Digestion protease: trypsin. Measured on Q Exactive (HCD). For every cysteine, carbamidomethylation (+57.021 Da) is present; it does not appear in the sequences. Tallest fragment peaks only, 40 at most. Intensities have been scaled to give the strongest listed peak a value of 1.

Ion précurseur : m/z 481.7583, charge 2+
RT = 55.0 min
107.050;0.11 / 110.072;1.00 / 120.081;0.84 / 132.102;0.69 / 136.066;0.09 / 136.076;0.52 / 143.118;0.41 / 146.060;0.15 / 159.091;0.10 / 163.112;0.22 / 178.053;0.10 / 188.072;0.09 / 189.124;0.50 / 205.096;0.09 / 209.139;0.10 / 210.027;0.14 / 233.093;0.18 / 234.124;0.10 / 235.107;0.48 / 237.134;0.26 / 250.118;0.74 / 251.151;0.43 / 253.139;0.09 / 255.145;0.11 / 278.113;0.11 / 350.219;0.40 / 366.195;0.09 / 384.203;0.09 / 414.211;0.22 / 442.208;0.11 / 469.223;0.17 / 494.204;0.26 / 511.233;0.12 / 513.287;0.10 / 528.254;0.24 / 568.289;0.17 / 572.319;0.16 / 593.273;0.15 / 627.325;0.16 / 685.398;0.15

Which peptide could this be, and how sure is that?
NYIHVFGL, 99%

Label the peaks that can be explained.
  132.102 y1
  189.124 y2
  572.319 y5
  685.398 y6
  278.113 b2
  528.254 b4
  627.325 b5
  511.233 b4-NH3
  250.118 a2
  205.096 internal FG
  209.139 internal HV-CO
  237.134 internal HV
  251.151 internal IH
  350.219 internal IHV
  384.203 internal HVF
  414.211 internal YIH
  110.072 imm(H)
  120.081 imm(F)
  136.076 imm(Y)

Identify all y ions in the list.
y1, y2, y5 and y6.

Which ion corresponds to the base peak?
The ion imm(H) gives the peak at m/z 110.072; it corresponds to the immonium ion of histidine.

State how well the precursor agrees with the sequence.
The expected m/z is 481.7584, making the error -0.1 ppm.